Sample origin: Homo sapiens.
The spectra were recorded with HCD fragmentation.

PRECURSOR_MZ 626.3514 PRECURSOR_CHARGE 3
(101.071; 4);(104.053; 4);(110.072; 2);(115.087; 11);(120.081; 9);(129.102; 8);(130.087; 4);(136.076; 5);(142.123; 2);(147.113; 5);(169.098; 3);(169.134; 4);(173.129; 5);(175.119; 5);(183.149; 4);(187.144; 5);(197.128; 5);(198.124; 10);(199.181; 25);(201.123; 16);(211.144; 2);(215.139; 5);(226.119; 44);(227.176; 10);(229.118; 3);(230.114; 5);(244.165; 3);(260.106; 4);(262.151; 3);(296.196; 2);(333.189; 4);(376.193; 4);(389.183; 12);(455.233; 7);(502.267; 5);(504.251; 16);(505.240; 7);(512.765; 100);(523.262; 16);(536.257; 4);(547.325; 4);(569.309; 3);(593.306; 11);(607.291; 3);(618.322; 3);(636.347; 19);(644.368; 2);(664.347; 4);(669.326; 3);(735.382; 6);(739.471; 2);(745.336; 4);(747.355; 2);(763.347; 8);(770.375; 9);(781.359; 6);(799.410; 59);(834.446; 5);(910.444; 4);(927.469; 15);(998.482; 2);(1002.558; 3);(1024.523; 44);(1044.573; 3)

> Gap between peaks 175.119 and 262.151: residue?
The gap equals 87.032 and corresponds to serine (S), which has a residue mass of 87.032.

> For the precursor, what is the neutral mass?
In daltons, 1876.032, from (m/z − 1.00728) × 3.

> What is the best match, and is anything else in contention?
  PC(cam)KIKILPQYIFNSR [90%]

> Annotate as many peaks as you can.
imm Q = 101.07; imm F = 120.08; imm Y = 136.08; y(1) = 175.12; LP-CO internal = 183.15; PQ-CO internal = 198.12; IL-CO internal = 199.18; LP internal = 211.14; PQ internal = 226.12; IL internal = 227.18; y(2) = 262.15; y(3) = 376.19; PQY internal = 389.18; y(7)-H2O^2 = 455.23; LPQY internal = 502.27; y(8)-NH3^2 = 504.25; y(8)^2 = 512.77; y(4) = 523.26; y(9)^2 = 569.31; y(5) = 636.35; y(6) = 799.41; y(7)-NH3 = 910.44; y(7) = 927.47; y(8) = 1024.52

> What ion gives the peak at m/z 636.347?
The signal at m/z 636.347 is annotated y(5): the last 5 residues (IFNSR), charge 1+.